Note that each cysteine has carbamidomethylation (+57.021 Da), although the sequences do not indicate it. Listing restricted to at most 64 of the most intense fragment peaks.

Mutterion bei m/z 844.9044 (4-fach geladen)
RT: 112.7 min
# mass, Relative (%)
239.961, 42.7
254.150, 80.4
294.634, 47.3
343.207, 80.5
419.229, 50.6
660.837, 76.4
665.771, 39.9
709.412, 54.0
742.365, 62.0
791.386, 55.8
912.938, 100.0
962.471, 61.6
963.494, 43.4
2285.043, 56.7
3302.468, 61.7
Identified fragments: 254.150 -> b3-H2O | 343.207 -> y3 | 419.229 -> b4 | 709.412 -> y6 | 791.386 -> y13++ | 912.938 -> y15++ | 962.471 -> y16++
Leading candidate: ATVFIADMEQFAEVNEVYGQYFDTHKPAR
Confidence: uncertain, 60%
Precursor neutral mass: 3375.588 Da

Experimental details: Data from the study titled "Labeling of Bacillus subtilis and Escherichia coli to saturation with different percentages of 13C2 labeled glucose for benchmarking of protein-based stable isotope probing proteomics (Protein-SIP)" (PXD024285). Organisms in this study: Escherichia coli and Bacillus subtilis subsp. subtilis 6051-HGW. Experimental condition: strain: ATCC 6051; material: cells; medium: Bacillus minimal medium with glucose; treatment: glucose-2-13C labeling; dose: 0% 13C2 glucose (natural abundance). The proteins had been digested by trypsin. For these measurements the instrument was Q Exactive Plus and fragmentation was done by HCD.